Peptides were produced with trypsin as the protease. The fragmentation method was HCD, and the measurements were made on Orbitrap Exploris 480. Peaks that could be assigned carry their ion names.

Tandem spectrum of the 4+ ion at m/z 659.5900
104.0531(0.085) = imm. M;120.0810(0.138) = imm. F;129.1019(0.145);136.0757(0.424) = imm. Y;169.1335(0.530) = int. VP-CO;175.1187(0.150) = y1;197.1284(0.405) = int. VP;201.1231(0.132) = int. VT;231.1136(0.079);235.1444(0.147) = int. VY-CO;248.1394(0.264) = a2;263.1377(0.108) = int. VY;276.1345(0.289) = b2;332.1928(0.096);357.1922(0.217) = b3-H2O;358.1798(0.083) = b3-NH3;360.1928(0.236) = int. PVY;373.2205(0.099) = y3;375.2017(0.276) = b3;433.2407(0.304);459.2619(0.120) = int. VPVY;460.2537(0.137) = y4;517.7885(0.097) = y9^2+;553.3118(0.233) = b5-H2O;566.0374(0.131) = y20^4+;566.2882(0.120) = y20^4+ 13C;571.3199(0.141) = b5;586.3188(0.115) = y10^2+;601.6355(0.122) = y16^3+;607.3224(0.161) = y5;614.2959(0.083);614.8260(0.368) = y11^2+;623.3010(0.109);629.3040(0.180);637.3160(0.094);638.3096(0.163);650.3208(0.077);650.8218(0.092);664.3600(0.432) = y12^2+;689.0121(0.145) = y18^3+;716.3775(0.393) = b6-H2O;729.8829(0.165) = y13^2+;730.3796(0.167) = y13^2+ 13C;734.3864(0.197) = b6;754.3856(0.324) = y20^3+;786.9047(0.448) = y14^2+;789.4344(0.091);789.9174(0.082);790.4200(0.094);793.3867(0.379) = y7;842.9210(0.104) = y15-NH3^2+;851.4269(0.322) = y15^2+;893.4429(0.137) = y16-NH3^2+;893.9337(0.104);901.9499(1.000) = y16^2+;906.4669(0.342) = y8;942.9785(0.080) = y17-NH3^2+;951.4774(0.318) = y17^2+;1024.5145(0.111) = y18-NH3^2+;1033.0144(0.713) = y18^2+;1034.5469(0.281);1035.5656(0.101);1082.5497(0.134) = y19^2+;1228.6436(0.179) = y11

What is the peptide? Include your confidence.
1) QFVPVYVTENMVGHKLGEFSPTR, 99%